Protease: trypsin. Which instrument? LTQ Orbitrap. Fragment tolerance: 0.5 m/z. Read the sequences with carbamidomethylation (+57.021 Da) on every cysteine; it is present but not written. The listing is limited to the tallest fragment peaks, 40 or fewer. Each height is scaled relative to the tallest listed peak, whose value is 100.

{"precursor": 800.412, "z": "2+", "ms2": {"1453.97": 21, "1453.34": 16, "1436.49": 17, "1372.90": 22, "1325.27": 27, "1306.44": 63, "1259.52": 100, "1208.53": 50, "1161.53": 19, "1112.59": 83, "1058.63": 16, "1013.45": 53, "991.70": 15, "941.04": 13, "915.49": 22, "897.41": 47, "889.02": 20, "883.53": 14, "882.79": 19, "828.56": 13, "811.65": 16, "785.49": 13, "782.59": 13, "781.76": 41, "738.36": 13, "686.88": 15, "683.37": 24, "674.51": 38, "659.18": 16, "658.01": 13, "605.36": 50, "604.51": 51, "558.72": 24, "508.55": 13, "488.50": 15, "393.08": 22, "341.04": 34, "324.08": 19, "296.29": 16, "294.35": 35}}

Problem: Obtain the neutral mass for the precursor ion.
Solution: 1598.809 Da, obtained as 2 × (m/z − 1.00728).

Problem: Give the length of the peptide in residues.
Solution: 13 amino acid residues.

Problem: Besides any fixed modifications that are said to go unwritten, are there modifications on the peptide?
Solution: Yes, as follows: phosphorylation on S8.

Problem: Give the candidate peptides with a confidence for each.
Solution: NILFVIQS[Phospho]PDVFK, near certain, 99%

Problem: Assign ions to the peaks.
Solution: [(1259.52, "y10"), (1112.59, "y9"), (1306.44, "b11"), (1013.45, "y8"), (1208.53, "b11-H3PO4"), (897.41, "b8-H3PO4"), (674.51, "y6-H3PO4"), (294.35, "y2"), (341.04, "b3"), (683.37, "b6-NH3"), (393.08, "y3"), (915.49, "y8-H3PO4"), (1372.90, "y11"), (1161.53, "y10-H3PO4"), (324.08, "b3-NH3"), (686.88, "y11 2+"), (488.50, "b4"), (828.56, "b7")]

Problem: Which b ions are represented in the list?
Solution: b3, b4, b7 and b11.

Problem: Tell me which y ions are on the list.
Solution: y2, y3, y8, y9, y10 and y11.

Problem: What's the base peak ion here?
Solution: m/z 1259.52 corresponds to y10, i.e. the last 10 residues (FVIQSPDVFK), charge 1+.

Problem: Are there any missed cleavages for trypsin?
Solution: None were missed.